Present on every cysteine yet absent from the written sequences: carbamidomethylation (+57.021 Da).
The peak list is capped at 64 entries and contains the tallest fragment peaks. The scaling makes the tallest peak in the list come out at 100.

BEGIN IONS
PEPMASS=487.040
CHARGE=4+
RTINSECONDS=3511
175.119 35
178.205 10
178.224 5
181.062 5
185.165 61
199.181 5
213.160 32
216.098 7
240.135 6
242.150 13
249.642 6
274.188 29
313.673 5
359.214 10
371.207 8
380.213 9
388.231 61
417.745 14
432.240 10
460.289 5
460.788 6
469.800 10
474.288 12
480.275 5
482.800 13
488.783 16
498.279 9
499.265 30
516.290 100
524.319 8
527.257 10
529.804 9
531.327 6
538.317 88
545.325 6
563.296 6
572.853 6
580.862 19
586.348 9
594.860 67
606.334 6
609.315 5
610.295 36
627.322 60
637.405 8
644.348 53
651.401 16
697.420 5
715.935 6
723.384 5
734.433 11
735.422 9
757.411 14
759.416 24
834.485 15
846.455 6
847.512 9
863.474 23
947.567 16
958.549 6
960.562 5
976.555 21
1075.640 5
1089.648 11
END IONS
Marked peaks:
175.119,y1 +R
274.188,y2 +V
388.231,y3 +N
516.290,y4 +Q
644.348,y5 +Q
213.160,b2 +VI
697.420,b6
834.485,b7 +H
417.745,b7(2+)
947.567,b8 +I
474.288,b8(2+)
538.317,b9(2+) +Q
359.214,b9(3+)
594.860,b10(2+) +L
651.401,b11(2+) +L
371.207,y3-NH3
498.279,y4-H2O
499.265,y4-NH3
627.322,y5-NH3
529.804,b9-NH3(2+)
586.348,b10-NH3(2+)
185.165,a2
242.150,int IQ
Ranked matches:
* VIEKVQHIQLLQQNVR, firm, 99%
Mods: none | Molecular formula: C86H149N27O24 | Explained intensity: 65% | Bonds covered: 11 of 15 | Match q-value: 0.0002 | Precursor neutral mass: 1944.131 Da

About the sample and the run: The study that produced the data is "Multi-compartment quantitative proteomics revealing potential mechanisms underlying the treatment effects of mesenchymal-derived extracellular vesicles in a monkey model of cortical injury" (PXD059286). organism=Macaca mulatta. Sample details: material: depleted plasma; health: cortical injury of primary motor cortex; time: 14 days after injury (before second infusion). For digestion, trypsin was used. The fragmentation method was HCD, and the measurements were made on Orbitrap Fusion Lumos.